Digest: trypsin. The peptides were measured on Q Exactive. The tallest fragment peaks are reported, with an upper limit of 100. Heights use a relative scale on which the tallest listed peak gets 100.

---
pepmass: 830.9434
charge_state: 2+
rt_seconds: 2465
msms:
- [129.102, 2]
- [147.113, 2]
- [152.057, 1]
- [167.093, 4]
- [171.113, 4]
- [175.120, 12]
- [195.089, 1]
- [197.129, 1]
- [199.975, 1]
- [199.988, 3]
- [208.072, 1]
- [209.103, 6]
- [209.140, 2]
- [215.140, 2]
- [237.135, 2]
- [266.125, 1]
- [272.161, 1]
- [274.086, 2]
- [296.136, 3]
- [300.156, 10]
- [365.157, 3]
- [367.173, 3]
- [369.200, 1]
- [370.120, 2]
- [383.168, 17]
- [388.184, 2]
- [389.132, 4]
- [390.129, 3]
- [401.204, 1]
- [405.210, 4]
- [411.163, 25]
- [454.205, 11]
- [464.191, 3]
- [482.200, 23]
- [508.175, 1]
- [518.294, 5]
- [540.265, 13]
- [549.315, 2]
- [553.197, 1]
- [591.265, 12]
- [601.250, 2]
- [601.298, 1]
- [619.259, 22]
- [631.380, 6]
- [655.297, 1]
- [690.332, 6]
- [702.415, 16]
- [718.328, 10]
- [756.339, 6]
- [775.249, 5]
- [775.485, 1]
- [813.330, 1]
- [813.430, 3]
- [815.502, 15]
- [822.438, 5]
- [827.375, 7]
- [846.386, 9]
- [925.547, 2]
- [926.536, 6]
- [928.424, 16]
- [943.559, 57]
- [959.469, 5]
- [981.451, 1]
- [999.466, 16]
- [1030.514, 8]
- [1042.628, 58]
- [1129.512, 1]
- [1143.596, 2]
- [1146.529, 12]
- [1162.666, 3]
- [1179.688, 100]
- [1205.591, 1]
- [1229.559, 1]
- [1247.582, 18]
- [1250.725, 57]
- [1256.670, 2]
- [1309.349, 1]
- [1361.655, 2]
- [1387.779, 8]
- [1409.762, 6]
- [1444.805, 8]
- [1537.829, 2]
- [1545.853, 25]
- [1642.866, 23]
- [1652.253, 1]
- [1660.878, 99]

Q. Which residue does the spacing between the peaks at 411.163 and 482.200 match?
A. The gap amounts to 71.037; the matching residue is alanine (A) at residue mass 71.037.

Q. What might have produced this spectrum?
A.
#1 DTGHAHVQIALLTER (secure)

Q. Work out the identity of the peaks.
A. internal-GH-CO (167.09), y1 (175.12), internal-GH (195.09), internal-LT-H2O (197.13), internal-HA (209.10), internal-HV-CO (209.14), internal-LT (215.14), internal-HV (237.14), internal-GHA (266.13), internal-TGH (296.14), internal-TGHA (367.17), a4 (383.17), y3-NH3 (388.18), y3 (405.21), b4 (411.16), a5 (454.21), b5-H2O (464.19), b5 (482.20), y4 (518.29), a6 (591.27), b6-H2O (601.25), b6 (619.26), y5 (631.38), a7 (690.33), y6 (702.42), b7 (718.33), y7 (815.50), prec-NH3 2+ (822.44), b8 (846.39), y8-H2O (925.55), y8-NH3 (926.54), y8 (943.56), b9 (959.47), b10 (1030.51), y9 (1042.63), b11 (1143.60), y10-NH3 (1162.67), y10 (1179.69), y11 (1250.73), b12 (1256.67), y12 (1387.78), y13 (1444.81), y14 (1545.85), prec (1660.88)

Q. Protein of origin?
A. Small ribosomal subunit protein uS15 (rpsO, A0A0B7GVZ7, Treponema phagedenis), residues 21 to 35.